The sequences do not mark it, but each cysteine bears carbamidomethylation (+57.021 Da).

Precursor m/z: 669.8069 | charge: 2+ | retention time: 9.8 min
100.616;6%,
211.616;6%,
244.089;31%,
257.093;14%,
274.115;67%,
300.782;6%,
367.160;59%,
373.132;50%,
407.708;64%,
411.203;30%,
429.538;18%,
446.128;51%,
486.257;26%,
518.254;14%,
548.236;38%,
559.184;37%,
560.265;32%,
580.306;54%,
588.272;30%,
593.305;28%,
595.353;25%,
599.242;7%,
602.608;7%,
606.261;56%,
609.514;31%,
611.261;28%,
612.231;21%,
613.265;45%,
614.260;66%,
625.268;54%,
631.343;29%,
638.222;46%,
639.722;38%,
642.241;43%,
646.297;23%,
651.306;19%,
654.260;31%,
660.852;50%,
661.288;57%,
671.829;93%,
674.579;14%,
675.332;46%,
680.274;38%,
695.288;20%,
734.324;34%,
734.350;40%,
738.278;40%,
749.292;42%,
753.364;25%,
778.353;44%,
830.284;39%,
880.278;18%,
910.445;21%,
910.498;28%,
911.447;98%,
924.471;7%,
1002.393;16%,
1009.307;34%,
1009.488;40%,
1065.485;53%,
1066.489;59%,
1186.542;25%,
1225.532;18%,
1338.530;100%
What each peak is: y(4) (518.25), y(5) +I (631.34), y(9) (1065.49), y(10) +C (1225.53), y(10) 2+ (613.27), p-NH3 2+ (661.29), y(9) isotope (1066.49)
First choice: ICSSEMINEQK (good)
Elemental formula: C53H91N15O21S2 | Monoisotopic mass: 1337.5955 Da | Precursor mass error: +2.8 ppm | Intensity explained: 12% | Cleavages seen: 4 of 10 | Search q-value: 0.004 | Species: Saccharomyces cerevisiae | Neutral mass: 1337.599 Da | Residues whose order the peaks leave open: S3-M6, N8-K11

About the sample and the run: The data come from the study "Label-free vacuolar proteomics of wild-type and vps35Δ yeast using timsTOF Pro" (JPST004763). The sample originates from Saccharomyces cerevisiae. Recorded for this sample: strain: BY4741; material: isolated vacuoles; genotype: vps35 deletion; time: stationary phase. The digestion used trypsin. Acquisition instrument: timsTOF Pro.